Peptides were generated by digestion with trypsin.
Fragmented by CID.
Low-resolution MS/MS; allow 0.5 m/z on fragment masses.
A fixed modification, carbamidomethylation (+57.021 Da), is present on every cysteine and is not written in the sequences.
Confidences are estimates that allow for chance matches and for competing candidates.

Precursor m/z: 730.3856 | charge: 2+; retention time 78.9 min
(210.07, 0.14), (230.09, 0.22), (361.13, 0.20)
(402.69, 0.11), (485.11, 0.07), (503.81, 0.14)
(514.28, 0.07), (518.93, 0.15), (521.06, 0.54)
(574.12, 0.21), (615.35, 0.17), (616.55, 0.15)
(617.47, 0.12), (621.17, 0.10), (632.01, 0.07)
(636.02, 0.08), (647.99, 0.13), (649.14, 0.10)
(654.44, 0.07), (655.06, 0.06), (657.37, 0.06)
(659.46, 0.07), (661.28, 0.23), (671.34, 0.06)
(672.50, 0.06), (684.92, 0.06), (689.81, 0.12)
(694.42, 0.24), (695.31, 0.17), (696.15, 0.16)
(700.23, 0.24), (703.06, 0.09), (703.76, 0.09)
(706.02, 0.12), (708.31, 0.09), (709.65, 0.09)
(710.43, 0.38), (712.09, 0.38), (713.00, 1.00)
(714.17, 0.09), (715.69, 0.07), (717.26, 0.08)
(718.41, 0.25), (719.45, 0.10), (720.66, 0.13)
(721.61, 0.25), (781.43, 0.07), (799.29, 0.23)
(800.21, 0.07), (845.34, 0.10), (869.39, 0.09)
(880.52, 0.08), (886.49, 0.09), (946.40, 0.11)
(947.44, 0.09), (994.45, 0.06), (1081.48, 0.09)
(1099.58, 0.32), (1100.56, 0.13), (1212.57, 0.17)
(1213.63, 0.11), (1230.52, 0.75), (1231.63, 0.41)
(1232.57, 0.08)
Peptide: LLGMVTIASGGVMPN
How sure: fairly high, 90%
Modifications: none
Elemental formula: C63H110N16O19S2
Precursor mass error: -0.6 ppm
Backbone bonds with an ion: 6 of 14
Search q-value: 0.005
Cleavage: one end was not made by the enzyme
Residues whose order the peaks leave open: L1-V5, I7-A8, G10-V12, P14-N15
Fragment matches: y2+ (230.09), y3+ (361.13), y6+ (574.12), y7+ (661.28), y9+ (845.34), y10+ (946.40), b5+ (514.28), b6+ (615.35), b9+ (886.49), b12+ (1099.58), b13+ (1230.52), b7-H2O+ (710.43), b8-H2O+ (781.43), b13-H2O+ (1212.57), parent-H2O++ (721.61), b12+ isotope (1100.56), b13-H2O+ isotope (1213.63), b13+ isotope (1231.63)